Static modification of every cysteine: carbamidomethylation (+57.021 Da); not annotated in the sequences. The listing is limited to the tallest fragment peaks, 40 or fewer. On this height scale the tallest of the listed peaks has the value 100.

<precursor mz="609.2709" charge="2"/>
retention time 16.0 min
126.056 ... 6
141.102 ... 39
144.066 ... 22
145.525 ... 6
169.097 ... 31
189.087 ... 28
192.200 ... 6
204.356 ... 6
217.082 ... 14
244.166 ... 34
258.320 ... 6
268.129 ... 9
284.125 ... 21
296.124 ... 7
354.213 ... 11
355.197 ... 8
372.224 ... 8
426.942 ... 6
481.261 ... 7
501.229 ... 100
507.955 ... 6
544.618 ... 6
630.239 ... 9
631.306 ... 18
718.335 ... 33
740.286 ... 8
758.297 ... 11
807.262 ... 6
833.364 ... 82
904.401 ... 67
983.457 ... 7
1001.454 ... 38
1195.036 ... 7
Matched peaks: 141.102 [int(PA-CO)]; 169.097 [int(PA)]; 189.087 [a2]; 217.082 [b2]; 244.166 [y2]; 284.125 [int(PAD)]; 296.124 [b3-H2O]; 354.213 [y3-H2O]; 355.197 [y3-NH3]; 372.224 [y3]; 501.229 [y10(2+)]; 631.306 [y6]; 718.335 [y7]; 833.364 [y8]; 904.401 [y9]; 1001.454 [y10]
Assignment: DTPADSGSDQPK [very likely]
Modifications: none
Precursor error: +5.3 ppm
Backbone bonds with an ion: 7 of 11
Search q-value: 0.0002
Protein match: Mortality factor 4-like protein 1 (LOC113503616, A0A7E5WM95)
Residues: 150-161
Neutral mass: 1216.527 Da
Residues whose order the peaks leave open: D1-T2, G7-D9, P11-K12

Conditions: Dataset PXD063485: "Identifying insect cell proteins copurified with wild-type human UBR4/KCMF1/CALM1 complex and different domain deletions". The sample was obtained from Trichoplusia ni. Sample conditions: strain: High Five cells; material: purified recombinant human UBR4/KCMF1/CALM1 complex with copurified insect proteins; extract: HisTrap affinity and size-exclusion purification. The protein sample was treated with trypsin for digestion. Instrument used: Orbitrap Exploris 480. Fragmentation used: HCD.